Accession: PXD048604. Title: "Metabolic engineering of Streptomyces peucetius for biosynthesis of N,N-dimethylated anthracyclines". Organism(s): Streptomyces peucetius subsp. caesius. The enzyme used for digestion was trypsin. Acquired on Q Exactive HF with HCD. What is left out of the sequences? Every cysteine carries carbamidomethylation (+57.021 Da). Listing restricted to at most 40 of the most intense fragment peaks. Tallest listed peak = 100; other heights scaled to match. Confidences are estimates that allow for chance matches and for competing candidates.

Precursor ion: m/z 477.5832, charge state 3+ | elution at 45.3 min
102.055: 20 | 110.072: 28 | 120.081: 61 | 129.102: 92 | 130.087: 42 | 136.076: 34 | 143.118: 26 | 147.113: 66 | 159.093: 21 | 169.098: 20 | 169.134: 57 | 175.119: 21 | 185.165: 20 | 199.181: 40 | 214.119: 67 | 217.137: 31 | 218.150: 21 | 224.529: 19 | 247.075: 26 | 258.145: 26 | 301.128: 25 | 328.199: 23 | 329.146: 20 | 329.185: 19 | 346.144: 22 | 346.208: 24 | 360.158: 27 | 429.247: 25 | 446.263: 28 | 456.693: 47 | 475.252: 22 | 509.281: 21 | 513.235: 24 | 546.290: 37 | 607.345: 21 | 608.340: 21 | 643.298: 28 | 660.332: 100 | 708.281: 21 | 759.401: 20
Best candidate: GGVIMDVVNAEQAK, confident, 99%
PTMs: none; Calculated monoisotopic mass: 1429.7235 Da; Precursor error: +3.0 ppm; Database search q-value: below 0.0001; Neutral mass: 1429.728 Da; Stretches of unproven order: G1-V3, I4-V7
Peak assignments: 102.055 is immonium E; 129.102 is y1-H2O; 130.087 is y1-NH3; 147.113 is y1; 214.119 is b3; 218.150 is y2; 328.199 is y3-H2O; 329.146 is int(AEQ); 329.185 is y3-NH3; 346.144 is int(MDV); 346.208 is y3; 360.158 is int(IMD); 475.252 is y4; 546.290 is y5; 660.332 is y6; 759.401 is y7